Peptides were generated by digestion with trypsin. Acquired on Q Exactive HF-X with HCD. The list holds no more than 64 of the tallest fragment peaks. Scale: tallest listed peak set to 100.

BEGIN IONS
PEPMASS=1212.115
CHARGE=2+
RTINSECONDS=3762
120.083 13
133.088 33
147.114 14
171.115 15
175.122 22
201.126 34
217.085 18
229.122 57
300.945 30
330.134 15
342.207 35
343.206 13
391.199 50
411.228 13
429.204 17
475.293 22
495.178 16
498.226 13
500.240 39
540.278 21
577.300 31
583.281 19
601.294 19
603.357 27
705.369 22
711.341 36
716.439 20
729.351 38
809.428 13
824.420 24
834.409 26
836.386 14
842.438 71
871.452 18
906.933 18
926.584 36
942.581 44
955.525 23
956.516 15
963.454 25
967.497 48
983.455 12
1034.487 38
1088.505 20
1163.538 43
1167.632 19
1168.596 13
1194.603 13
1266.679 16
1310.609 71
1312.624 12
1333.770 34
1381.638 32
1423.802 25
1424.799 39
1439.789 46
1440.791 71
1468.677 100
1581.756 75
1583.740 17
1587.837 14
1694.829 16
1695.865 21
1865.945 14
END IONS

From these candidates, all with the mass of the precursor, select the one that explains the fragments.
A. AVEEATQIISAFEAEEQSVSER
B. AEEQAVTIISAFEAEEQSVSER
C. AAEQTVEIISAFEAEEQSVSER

A = AVEEATQIISAFEAEEQSVSER. b and y ions that find a matching peak: 19 for A, 16 for B and 15 for C.

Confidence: 90%
Fragment annotation: 175.122 y1+ | 391.199 y3+ | 577.300 y5+ | 705.369 y6+ | 834.409 y7+ | 963.454 y8+ | 1034.487 y9+ | 1163.538 y10+ | 1310.609 y11+ | 1381.638 y12+ | 1468.677 y13+ | 1581.756 y14+ | 1694.829 y15+ | 171.115 b2+ | 429.204 b4+ | 500.240 b5+ | 601.294 b6+ | 729.351 b7+ | 842.438 b8+ | 955.525 b9+ | 583.281 b6-H2O+ | 711.341 b7-H2O+ | 824.420 b8-H2O+ | 201.126 internal IS | 217.085 internal SE | 229.122 internal VE | 330.134 internal EEA | 120.083 imm. F